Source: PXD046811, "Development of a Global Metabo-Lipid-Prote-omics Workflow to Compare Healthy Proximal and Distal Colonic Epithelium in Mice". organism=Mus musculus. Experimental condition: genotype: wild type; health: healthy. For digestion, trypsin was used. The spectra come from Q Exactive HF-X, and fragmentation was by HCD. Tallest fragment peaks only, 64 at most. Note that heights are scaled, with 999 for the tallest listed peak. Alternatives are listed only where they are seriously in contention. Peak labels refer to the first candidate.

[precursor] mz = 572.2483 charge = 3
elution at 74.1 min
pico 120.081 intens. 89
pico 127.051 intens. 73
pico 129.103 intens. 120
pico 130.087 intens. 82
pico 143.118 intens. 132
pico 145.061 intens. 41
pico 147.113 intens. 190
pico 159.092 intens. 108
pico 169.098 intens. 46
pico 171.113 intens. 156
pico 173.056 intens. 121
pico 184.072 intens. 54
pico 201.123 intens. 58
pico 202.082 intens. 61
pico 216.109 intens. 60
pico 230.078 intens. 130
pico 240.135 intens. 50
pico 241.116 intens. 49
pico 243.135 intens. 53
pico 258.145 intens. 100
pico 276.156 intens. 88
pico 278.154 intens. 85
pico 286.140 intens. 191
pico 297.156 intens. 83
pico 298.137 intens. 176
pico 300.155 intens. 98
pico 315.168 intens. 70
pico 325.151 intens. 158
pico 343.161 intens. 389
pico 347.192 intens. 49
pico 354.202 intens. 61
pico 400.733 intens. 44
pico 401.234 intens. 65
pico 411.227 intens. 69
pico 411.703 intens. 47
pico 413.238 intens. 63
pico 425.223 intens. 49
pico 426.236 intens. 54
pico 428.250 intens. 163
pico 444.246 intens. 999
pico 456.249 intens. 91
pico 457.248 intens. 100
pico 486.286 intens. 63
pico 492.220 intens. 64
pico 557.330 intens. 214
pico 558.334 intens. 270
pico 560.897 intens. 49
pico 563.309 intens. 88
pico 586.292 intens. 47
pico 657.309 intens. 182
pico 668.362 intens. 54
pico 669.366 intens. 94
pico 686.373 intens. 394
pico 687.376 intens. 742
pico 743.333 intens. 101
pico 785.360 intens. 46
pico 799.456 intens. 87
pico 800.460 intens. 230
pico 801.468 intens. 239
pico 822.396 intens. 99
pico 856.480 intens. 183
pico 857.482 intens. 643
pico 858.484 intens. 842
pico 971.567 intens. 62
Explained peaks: y1 +K (147.11) | y2 +M (278.15) | y3 +F (425.22) | y6 +PNW (822.40) | y6++ (411.70) | y10++ (657.31) | y12++ +GN[Deamidated] (743.33) | b2 +ND (230.08) | y1-H2O (129.10) | y1-NH3 (130.09) | a2 (202.08) | imm F (120.08) | imm W (159.09)
Best match: NDGN[Deamidated]YRGDPNWFMK (confidence 0.85) or other (confidence 0.15)
Matched intensity: 14%
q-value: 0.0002
Source protein: Transgelin (Tagln, P37804)
Location: 141-154
Stretches of unproven order: N1-D2, G3-N4, Y5-D8, P9-W11